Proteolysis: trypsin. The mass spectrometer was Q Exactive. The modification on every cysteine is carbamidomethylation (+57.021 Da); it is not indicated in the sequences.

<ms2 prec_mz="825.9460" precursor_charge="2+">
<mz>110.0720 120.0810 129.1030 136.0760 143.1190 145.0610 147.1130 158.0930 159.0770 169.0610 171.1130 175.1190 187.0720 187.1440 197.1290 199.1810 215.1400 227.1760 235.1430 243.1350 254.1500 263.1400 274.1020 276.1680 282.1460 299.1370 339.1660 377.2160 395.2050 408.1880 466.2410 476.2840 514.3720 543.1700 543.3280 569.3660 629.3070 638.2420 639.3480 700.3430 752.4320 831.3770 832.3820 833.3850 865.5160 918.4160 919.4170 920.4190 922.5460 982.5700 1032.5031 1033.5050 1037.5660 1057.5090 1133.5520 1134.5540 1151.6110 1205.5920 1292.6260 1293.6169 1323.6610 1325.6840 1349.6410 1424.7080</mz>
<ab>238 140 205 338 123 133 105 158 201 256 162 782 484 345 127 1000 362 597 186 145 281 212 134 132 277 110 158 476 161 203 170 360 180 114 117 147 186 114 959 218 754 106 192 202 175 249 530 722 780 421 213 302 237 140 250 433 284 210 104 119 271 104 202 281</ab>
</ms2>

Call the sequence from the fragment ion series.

Precursor neutral mass is 1649.877 Da (m/z 825.9460, charge state 2+).

y ladder, read from the C-terminal end, beginning with water plus a proton (19.018):
y1 175.1190: +156.1012 = R
y2 276.1680: +101.0490 = T
y3 377.2160: +101.0480 = T
y4 476.2840: +99.0680 = V
y5 639.3480: +163.0640 = Y
y6 752.4320: +113.0840 = L/I
y7 865.5160: +113.0840 = L/I
y8 922.5460: +57.0300 = G
y9 1037.5660: +115.0200 = D
y10 1151.6110: +114.0450 = N
y12 1323.6610: +172.0500 = possibly D + G
y13 1424.7080: +101.0470 = T
From the final y ion to the whole peptide (MH+): 226.18 = a gap consistent with L/I + L/I

Combined: <226.18>T<172.0500>NDGLLYVTTR. These steps give only the mass of each gap. L = Leu or Ile.

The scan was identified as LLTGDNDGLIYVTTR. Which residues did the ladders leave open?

226.18 Da is LL, whose residues add up to 226.168.
172.0500 Da is GD, whose residues add up to 172.048.
Its calculated mass is 1649.862 Da, and the precursor gives 1649.877.

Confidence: 90%
Peak annotations: 136.08 = imm(Y) | 143.12 = int GL-CO | 158.09 = y1-NH3 | 159.08 = int TG | 171.11 = int GL | 175.12 = y1 | 187.14 = int LT-CO | 197.13 = int LT-H2O | 199.18 = a2 | 215.14 = int LT | 227.18 = b2 | 235.14 = int YV-CO | 263.14 = int YV | 274.10 = int TGD | 276.17 = y2 | 377.22 = y3 | 476.28 = y4 | 639.35 = y5 | 752.43 = y6 | 865.52 = y7 | 922.55 = y8 | 1037.57 = y9 | 1151.61 = y10 | 1323.66 = y12 | 1424.71 = y13